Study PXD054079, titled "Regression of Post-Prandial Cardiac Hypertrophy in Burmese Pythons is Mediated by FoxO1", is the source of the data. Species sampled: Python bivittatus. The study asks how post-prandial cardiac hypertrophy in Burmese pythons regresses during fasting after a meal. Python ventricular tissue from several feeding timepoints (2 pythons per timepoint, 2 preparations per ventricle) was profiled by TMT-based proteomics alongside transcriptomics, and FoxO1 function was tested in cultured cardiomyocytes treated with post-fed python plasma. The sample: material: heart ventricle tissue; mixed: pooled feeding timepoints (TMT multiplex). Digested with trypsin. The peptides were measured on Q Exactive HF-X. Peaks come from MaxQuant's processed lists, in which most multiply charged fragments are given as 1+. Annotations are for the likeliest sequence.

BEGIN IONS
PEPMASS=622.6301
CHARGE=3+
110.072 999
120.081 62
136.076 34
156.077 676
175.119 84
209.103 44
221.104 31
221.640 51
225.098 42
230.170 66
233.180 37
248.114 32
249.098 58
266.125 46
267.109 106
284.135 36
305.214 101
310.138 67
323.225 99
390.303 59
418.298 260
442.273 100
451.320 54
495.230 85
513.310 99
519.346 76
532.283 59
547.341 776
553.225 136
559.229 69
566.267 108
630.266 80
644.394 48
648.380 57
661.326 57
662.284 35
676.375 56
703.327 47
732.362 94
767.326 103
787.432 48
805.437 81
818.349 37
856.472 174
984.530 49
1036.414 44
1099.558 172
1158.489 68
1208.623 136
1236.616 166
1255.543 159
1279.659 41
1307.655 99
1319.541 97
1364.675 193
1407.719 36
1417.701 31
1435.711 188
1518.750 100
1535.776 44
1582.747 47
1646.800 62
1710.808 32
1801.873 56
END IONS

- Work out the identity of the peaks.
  {"y1 +H": 156.077, "y2 +Q": 284.135, "y5 +GAM(+15.99)": 559.229, "y6 +A": 630.266, "y7 +H": 767.326, "y12": 1319.541, "b1 +(+304.21)-L": 418.298, "b2 +E": 547.341, "b3 +P": 644.394, "b5 +PD": 856.472, "b6 +Q": 984.530, "b7 +N(+0.98)": 1099.558, "b8 +H": 1236.616, "b9 +A": 1307.655, "b10 +G": 1364.675, "b11 +A": 1435.711, "b12 +M(+15.99)": 1582.747, "b13 +Q": 1710.808, "y2-H2O": 266.125, "y2-NH3": 267.109, "y5-CH4SO": 495.230, "y6-CH4SO": 566.267, "y7-CH4SO": 703.327, "y8-CH4SO": 818.349, "y11-CH4SO": 1158.489, "y12-CH4SO": 1255.543, "b11-H2O": 1417.701, "b12-CH4SO": 1518.750, "b13-CH4SO": 1646.800, "a1": 390.303, "a2": 519.346, "a8": 1208.623, "a9": 1279.659, "a11": 1407.719, "internal HA": 209.103, "internal PPD": 310.138, "internal PPDQN(+0.98)": 553.225, "Imm-H": 110.072, "cleaved tag": 305.214}

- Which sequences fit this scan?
  (+304.21)-LEPPDQN(+0.98)HAGAM(+15.99)QH (confidence 0.95)

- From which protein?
  E3 ubiquitin-protein ligase PPP1R11 (PPP1R11, A0A9F3QUY9), residues 118 to 131.